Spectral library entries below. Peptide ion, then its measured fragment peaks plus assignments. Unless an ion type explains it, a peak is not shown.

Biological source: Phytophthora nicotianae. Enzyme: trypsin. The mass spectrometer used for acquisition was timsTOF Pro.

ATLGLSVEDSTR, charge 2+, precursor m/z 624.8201
1076.56 (256) (y(10))
963.47 (648) (y(9))
945.47 (30) (y(9)-H2O)
906.45 (250) (y(8))
886.44 (28) (b(9))
793.37 (999) (y(7))
775.35 (33) (y(7)-H2O)
706.34 (279) (y(6))
616.31 (31) (parent-NH3(2+))
607.27 (137) (y(5))
589.31 (23) (y(11)(2+))
543.31 (51) (b(6))
478.23 (53) (y(4))
456.28 (116) (b(5))
428.29 (24) (a(5))
343.20 (22) (b(4))
Chance of being right: 99%

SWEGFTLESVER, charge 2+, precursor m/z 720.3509
1166.58 (803) (y(10))
1148.55 (159) (y(10)-H2O)
1037.54 (999) (y(9))
980.51 (381) (y(8))
833.44 (922) (y(7))
732.39 (223) (y(6))
711.35 (256) (parent-H2O(2+))
619.30 (322) (y(5))
490.26 (240) (y(4))
403.17 (131) (b(3))
274.12 (94) (b(2))
Chance of being right: 99%

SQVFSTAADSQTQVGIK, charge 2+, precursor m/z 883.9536
1620.80 (163) (b(16))
1452.74 (849) (y(14))
1450.66 (124) (b(14))
1305.67 (484) (y(13))
1218.63 (261) (y(12))
1117.59 (320) (y(11))
1046.55 (999) (y(10))
975.51 (719) (y(9))
907.42 (105) (b(9))
860.48 (339) (y(8))
792.38 (284) (b(8))
776.41 (279) (y(15)(2+))
773.45 (105) (y(7))
721.35 (448) (b(7))
703.35 (334) (b(7)-H2O)
650.32 (117) (b(6))
645.39 (192) (y(6))
632.31 (219) (b(6)-H2O)
544.34 (100) (y(5))
462.24 (237) (b(4))
317.22 (114) (y(3))
315.16 (211) (b(3))
Chance of being right: 99%